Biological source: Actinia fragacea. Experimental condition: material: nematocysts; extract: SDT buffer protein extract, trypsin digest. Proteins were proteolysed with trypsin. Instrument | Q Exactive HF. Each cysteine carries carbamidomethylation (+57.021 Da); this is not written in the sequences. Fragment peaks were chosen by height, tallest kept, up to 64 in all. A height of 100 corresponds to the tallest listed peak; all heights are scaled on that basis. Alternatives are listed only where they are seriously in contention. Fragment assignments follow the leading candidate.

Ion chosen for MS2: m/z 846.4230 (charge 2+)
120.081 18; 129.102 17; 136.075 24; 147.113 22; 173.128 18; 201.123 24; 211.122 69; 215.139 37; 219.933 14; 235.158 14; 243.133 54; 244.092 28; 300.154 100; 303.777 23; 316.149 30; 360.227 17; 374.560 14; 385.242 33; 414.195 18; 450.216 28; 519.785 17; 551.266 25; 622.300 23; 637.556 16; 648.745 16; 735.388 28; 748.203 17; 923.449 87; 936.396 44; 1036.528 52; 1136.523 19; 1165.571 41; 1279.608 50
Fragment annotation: 147.113 = y1 | 450.216 = y4 | 551.266 = y5 | 622.300 = y6 | 735.388 = y7 | 923.449 = y9 | 1036.528 = y10 | 1165.571 = y11 | 1279.608 = y12 | 243.133 = b2 | 300.154 = b3 | 129.102 = y1-H2O | 215.139 = a2 | 244.092 = internal NE | 414.195 = internal EGIN
Assignment: IEGINELGMLATSTDK
Match confidence: high, 90%
Mods: none
Formula: C71H122N18O27S
Mass error: -7.9 ppm
Matched intensity: 59%
Bond coverage: 11 of 15
From protein: Collagen alpha-1(XII) chain-like (LOC116295597, A0A6P8HVG4)
Location: 205-220
Stretches of unproven order: I1-E2, G8-M9, S13-D15